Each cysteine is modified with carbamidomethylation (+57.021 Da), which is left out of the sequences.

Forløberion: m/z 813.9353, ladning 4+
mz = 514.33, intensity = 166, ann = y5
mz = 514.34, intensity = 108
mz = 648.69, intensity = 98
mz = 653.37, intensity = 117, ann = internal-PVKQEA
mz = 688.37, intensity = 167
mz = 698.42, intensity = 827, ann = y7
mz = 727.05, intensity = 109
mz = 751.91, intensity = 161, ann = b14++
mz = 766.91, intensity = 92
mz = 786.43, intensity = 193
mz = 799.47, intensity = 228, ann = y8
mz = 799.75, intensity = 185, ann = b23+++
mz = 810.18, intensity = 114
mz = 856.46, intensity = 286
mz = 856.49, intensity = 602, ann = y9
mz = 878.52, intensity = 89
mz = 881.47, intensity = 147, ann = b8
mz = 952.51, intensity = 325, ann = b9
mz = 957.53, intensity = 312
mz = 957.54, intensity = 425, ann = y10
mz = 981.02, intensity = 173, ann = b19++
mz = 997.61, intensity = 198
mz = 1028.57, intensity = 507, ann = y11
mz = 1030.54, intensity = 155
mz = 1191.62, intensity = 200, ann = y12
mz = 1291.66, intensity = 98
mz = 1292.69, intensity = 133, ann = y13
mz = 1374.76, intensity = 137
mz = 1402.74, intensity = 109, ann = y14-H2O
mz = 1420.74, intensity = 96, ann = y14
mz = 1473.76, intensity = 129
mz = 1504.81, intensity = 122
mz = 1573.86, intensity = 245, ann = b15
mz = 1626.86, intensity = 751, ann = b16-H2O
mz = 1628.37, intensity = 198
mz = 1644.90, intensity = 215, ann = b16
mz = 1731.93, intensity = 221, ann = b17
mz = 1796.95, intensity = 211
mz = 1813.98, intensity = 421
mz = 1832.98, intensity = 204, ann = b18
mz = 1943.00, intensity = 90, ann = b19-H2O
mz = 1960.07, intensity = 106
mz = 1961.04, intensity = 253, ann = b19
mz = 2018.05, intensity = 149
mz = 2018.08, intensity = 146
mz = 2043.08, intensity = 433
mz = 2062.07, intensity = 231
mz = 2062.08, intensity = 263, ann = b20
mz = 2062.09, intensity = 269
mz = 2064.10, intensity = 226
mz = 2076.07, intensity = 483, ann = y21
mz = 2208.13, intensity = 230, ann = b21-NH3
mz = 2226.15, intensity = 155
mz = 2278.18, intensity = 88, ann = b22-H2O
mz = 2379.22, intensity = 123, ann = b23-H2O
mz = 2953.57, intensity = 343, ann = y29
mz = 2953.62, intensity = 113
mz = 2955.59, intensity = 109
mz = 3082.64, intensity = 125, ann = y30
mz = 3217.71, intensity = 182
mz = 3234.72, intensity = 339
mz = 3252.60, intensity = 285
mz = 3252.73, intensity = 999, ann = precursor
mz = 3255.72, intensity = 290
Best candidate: VAEPVKQEAPKPVEAASTQTYATGTPSPAAKK (0.99)
Mods: none
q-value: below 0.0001
From protein: Dihydrolipoyllysine-residue succinyltransferase component of 2-oxoglutarate dehydrogenase complex (D1632_12020, A0A3M7L6J6)
Taxon: Chryseobacterium nematophagum
Precursor neutral mass: 3251.712 Da
Stretches of unproven order: V1-A2, P4-E8, P10-K11, P12-E14, P26-S27, P28-K32

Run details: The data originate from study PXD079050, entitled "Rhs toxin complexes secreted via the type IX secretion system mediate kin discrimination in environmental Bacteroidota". This one is from Chryseobacterium nematophagum. Recorded for this sample: material: culture supernatant (secreted proteins); genotype: wild type; time: overnight culture; extract: TCA precipitation. Proteolysis was carried out with trypsin. The instrument used was timsTOF HT.